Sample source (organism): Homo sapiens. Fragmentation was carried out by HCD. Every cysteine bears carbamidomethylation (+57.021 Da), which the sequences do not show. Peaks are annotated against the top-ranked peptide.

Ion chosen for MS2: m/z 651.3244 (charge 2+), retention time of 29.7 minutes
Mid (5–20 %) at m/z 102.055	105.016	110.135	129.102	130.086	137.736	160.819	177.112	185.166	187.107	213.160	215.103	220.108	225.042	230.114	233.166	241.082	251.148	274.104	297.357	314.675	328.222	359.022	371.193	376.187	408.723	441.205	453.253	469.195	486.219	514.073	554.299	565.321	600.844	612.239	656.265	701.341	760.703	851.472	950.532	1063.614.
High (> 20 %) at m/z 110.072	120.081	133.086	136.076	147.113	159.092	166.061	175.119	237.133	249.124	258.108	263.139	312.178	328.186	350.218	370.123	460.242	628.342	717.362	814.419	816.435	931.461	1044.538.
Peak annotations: {"175.12": "y1+ +R", "312.18": "y2+ +H", "554.30": "y4+ +IE", "717.36": "y5+ +Y", "816.44": "y6+ +V", "408.72": "y6++", "931.46": "y7+ +D", "1044.54": "y8+ +L", "258.11": "b2+ +(+43.01)-DV", "371.19": "b3+ +L", "486.22": "b4+ +D", "230.11": "a2+", "328.19": "internal VLD", "102.06": "immonium E", "110.07": "immonium H", "136.08": "immonium Y"}
First choice: (+43.01)-DVLDVYIEHR (high)
PTMs: carbamylation on the N-terminus | Chemical formula: C57H88N16O19 | Theoretical neutral mass: 1300.6412 Da | Error: -5.3 ppm | Share of listed intensity explained: 38% | Bond coverage: 7 of 9 | Protein: DNA replication licensing factor MCM7 (MCM7, P33993) | Protein's organism: Homo sapiens | Observed mass: 1300.634 Da